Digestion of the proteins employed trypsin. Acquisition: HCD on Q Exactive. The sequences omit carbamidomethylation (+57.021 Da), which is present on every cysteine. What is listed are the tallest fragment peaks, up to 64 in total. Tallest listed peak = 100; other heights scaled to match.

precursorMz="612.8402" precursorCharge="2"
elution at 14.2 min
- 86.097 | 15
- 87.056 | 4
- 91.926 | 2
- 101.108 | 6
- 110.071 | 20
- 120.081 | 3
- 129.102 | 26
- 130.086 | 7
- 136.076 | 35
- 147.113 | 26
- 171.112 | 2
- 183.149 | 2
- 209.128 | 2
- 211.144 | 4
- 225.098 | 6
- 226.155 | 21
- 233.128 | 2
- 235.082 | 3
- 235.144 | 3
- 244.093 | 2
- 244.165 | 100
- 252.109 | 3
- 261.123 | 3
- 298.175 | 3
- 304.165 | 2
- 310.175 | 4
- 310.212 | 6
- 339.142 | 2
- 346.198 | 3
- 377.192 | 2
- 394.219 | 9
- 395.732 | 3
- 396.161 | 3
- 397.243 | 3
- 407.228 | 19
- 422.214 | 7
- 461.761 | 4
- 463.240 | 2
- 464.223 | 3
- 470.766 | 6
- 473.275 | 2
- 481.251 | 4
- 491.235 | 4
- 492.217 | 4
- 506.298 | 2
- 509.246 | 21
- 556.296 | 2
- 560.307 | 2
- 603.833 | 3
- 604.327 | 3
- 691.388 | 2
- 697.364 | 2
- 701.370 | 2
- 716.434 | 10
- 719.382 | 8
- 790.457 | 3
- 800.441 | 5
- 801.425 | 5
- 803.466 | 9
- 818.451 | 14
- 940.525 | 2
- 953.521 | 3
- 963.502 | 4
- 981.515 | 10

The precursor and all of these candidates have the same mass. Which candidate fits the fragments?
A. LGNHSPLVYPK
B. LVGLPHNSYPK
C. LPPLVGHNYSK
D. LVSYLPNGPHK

(A)
Matched fragment ions of the b and y series: 15 for A, 6 for B, 3 for C and 3 for D.

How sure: 99%
Annotated peaks:
86.097  immonium L/I
87.056  immonium N
101.108  immonium K
110.071  immonium H
129.102  y1-H2O
130.086  y1-NH3
136.076  immonium Y
147.113  y1
171.112  b2
183.149  int PL-CO
211.144  int PL
225.098  int HS
226.155  y2-H2O
233.128  int YP-CO
244.165  y2
252.109  int NH
261.123  int YP
298.175  int SPL
310.212  int PLV
339.142  int NHS
394.219  a4
396.161  int GNHS
397.243  int SPLV
407.228  y3
422.214  b4
461.761  y8-H2O++
470.766  y8++
473.275  int PLVY
481.251  a5
491.235  b5-H2O
492.217  b5-NH3
506.298  y4
509.246  b5
556.296  y10++
603.833  parent-H2O++
604.327  parent-NH3++
691.388  a7
701.370  b7-H2O
716.434  y6
719.382  b7
790.457  a8
800.441  b8-H2O
801.425  b8-NH3
803.466  y7
818.451  b8
940.525  y8
953.521  a9
963.502  b9-H2O
981.515  b9